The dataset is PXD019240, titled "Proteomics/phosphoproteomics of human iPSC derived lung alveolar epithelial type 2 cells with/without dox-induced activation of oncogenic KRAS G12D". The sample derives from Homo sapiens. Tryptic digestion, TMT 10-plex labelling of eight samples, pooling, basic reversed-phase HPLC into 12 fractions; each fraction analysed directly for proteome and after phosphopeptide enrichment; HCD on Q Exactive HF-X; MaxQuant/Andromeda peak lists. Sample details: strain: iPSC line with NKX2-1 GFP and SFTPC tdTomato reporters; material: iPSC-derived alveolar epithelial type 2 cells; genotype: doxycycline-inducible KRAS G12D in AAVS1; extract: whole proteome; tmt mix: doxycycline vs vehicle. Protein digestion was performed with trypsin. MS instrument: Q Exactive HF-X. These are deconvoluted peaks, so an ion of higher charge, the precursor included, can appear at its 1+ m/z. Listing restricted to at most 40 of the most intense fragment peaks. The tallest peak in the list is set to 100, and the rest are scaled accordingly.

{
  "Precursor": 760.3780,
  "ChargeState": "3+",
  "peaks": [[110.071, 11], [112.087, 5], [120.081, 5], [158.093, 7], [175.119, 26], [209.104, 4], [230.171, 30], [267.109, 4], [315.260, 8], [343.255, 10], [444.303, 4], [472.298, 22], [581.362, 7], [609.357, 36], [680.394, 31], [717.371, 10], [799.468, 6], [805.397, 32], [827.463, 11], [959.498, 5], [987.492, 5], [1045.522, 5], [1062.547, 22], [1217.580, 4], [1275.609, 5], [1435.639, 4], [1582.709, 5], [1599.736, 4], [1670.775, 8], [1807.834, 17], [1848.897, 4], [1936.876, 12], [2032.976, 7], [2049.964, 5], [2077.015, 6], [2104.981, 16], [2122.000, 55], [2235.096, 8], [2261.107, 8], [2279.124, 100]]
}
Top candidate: (+229.16)-LEHAFC(+57.02)TETRPYNQGAR
Est. probability: 99%
Chemical formula: C95[13C]4H152N29[15N]O30S | Theoretical neutral mass: 2278.1116 Da | Error: +0.3 ppm | Explained intensity: 80% | Cleavages seen: 10 of 16 | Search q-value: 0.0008 | Protein: Methylthioribose-1-phosphate isomerase (MRI1, Q9BV20) | Residues the ladder does not order: T7-E8, T9-R10, P11-N13, Q14-A16
Peak assignments: 2279.124 (parent) | 609.357 (b3) | 805.397 (y7) | 680.394 (b4) | 230.171 (whole tag) | 175.119 (y1) | 1062.547 (y9) | 472.298 (b2) | 1807.834 (y15) | 1936.876 (y16) | 110.071 (imm. H) | 827.463 (b5) | 343.255 (b1) | 315.260 (a1) | 1670.775 (y14) | 581.362 (a3) | 158.093 (y1-17) | 799.468 (a5) | 120.081 (imm. F) | 1045.522 (y9-17) | 959.498 (a6) | 112.087 (imm. R-17) | 1582.709 (y13-17) | 987.492 (b6) | 1275.609 (y11-17) | 1217.580 (b8) | 1435.639 (y12-17) | 209.104 (int(HA)) | 267.109 (int(EH)) | 444.303 (a2) | 1599.736 (y13) | 1848.897 (b13)